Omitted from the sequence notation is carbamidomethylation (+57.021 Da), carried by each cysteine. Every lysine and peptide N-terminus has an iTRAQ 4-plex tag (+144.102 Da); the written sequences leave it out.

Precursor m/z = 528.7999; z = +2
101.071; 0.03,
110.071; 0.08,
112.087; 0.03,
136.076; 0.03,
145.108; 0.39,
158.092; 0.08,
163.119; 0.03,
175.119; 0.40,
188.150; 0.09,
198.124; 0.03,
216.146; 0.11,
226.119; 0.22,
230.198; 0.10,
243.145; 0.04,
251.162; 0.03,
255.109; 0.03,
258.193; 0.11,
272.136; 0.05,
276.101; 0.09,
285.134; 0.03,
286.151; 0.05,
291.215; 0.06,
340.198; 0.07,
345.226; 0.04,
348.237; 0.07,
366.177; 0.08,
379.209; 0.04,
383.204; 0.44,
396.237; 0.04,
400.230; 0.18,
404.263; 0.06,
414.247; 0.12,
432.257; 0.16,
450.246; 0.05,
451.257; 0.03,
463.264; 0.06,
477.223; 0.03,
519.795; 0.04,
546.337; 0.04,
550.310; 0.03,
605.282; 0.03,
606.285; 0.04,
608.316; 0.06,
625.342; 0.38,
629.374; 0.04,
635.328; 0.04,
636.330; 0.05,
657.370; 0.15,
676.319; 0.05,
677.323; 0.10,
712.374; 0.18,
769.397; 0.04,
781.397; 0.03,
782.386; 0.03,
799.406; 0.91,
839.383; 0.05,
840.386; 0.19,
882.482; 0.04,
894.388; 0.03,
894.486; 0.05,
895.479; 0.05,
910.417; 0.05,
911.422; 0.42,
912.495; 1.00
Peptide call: LSSPQPQR
Reliability: confident
PTMs: only the fixed ones
Calculated monoisotopic mass: 1055.5845 Da
Explained intensity: 56%
Cleavages seen: 5 of 7
Species: Mus musculus
Order not fixed by the main ion series: P4-Q5, P6-Q7
Fragment assignments: 799.406 = y7; 383.204 = y3-NH3; 175.119 = y1; 145.108 = intact tag; 625.342 = y5; 226.119 = int. PQ; 712.374 = y6; 400.230 = y3; 432.257 = b3; 657.370 = b5; 414.247 = b3-H2O; 258.193 = b1; 230.198 = a1; 158.092 = y1-NH3; 608.316 = y5-NH3; 404.263 = a3; 286.151 = y2-NH3; 519.795 = p-H2O^2; 882.482 = b7; 629.374 = a5; 345.226 = b2; 198.124 = int. PQ-CO; 112.087 = Imm-R-NH3; 781.397 = y7-H2O; 101.071 = Imm-Q; 782.386 = y7-NH3

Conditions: The sample originates from Mus musculus. The sample: material: sperm; itraq mix: Cmtm4 knockout and wild type. Digestion was done with trypsin. Instrument used: Q Exactive.